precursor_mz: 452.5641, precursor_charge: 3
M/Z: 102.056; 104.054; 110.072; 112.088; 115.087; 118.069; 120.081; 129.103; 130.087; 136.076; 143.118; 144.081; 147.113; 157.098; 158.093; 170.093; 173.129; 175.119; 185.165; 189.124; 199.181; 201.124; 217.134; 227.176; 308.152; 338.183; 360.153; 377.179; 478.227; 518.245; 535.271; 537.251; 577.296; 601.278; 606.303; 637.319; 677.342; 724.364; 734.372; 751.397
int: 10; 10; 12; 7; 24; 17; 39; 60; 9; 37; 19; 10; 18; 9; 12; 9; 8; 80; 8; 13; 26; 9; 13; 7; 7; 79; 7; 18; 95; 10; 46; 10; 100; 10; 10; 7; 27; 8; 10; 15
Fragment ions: 104.054 immonium M; 112.088 immonium R-NH3; 120.081 immonium F; 158.093 y1-NH3; 173.129 internal VT-CO; 175.119 y1; 201.124 internal VT; 308.152 b5-NH3 2+; 360.153 y3-NH3; 377.179 y3; 478.227 y4; 518.245 b4-NH3; 535.271 b4; 577.296 y5; 724.364 y6
Interpretation: MK[+14.0157]FNPFVTSDR (prob. 85%)
Mods: methylation on K2
Chemical formula: C61H94N16O17S
Cleavages seen: 6 of 10
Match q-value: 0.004
Species: Mus musculus
Order not shown by the fragments: M1-N4, S9-D10

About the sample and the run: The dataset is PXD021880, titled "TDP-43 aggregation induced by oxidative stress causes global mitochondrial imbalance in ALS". The biological material was derived from Mus musculus. The digestion used trypsin. Analysis was carried out on Q Exactive HF. The software merged each recognised isotope cluster into one peak at charge 1.